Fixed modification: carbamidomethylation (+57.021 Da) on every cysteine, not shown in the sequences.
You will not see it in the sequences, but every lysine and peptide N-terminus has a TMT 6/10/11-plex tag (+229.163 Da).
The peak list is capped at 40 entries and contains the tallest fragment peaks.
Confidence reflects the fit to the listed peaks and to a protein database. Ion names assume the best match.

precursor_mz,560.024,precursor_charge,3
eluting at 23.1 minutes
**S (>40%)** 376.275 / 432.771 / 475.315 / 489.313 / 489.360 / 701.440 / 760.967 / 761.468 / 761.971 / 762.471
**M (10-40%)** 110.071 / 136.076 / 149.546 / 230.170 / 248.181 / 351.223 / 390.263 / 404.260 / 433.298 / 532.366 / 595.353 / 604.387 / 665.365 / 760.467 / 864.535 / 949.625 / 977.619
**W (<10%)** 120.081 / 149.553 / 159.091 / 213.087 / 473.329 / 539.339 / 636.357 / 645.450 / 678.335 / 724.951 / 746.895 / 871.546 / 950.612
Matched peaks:
immonium Y 136.076
int PD 213.087
cleaved tag 230.170
y4++ 351.223
y1 376.275
b3++ 404.260
b4++ 432.771
b5++ 489.313
y2 489.360
b7++ 595.353
y3 604.387
y4 701.440
b4 864.535
y6 871.546
a5 949.625
b5 977.619
Best hit: KGYGIPDLK - very strong
Modifications: only the fixed ones | Calculated monoisotopic mass: 1677.0434 Da | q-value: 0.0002 | Protein: Dynein axonemal heavy chain 17 (DNAH17, Q9UFH2) | Neutral mass: 1677.050 Da | Residues whose order the peaks leave open: K1-Y3

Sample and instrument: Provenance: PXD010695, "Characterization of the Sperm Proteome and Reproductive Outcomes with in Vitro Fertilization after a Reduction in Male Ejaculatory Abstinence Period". The sample originates from Homo sapiens. Sample conditions: material: sperm from semen; clinical group: normal. Proteolytic enzyme: trypsin. Acquisition details: instrument Orbitrap Fusion, fragmentation HCD.